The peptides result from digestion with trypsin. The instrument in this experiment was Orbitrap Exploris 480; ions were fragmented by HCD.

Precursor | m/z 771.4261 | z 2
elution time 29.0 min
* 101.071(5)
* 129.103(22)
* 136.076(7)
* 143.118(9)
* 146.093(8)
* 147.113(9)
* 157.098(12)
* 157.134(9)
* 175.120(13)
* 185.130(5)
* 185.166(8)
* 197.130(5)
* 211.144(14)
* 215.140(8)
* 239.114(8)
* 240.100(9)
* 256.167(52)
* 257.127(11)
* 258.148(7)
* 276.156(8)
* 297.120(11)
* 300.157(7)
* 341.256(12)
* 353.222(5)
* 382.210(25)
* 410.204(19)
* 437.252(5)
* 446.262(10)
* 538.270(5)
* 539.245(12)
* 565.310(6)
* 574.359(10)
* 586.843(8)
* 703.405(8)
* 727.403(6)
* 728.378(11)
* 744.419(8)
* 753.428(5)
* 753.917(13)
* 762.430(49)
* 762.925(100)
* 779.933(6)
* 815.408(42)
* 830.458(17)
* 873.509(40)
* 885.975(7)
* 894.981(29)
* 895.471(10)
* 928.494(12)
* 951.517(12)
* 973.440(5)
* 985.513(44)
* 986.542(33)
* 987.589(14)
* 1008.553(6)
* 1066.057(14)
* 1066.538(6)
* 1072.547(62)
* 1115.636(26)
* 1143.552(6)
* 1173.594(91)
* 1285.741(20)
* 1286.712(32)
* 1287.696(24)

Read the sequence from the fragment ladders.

Precursor (2+) at m/z 771.4261: neutral mass 1540.838 Da.

Beginning at water plus a proton (19.018), read the y ions from the C-terminus:
y1 175.120: +156.102 = R
y3 437.252: +262.132 = a mass that would fit V + Y
y4 565.310: +128.058 = Q
y5 728.378: +163.068 = Y
y6 815.408: +87.030 = S
y7 928.494: +113.086 = L/I
y8 985.513: +57.019 = G
y9 1072.547: +87.034 = S
y10 1173.594: +101.047 = T
From the last y ion to the intact peptide (MH+): 368.25 = an unread stretch

b ladder, starting at 1.007 for a proton, read from the N-terminus:
b(n) 157.098: +156.091 = a mass that would fit R, or G + V
b(n) 256.167: +99.069 = V

Joining the ladders at b 256.167 and y 1173.594: 113.09 = L/I

Together the steps give <156.091>VLTSGLSYQ<262.132>R, with each open stretch written as its mass. Mass does not tell L from I, so L stands for either.

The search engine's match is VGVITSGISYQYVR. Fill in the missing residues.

VG weighs 156.090, for the gap of 156.091.
YV weighs 262.132, for the gap of 262.132.
The peptide's calculated mass is 1540.825 Da.

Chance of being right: 0.99
Peaks accounted for:
imm(Q) 101.071
a2 129.103
imm(Y) 136.076
b2 157.098
y1 175.120
b3 256.167
internal SGI 258.148
y3 437.252
y4 565.310
y5 728.378
y6 815.408
y7 928.494
y8 985.513
y9 1072.547
y10 1173.594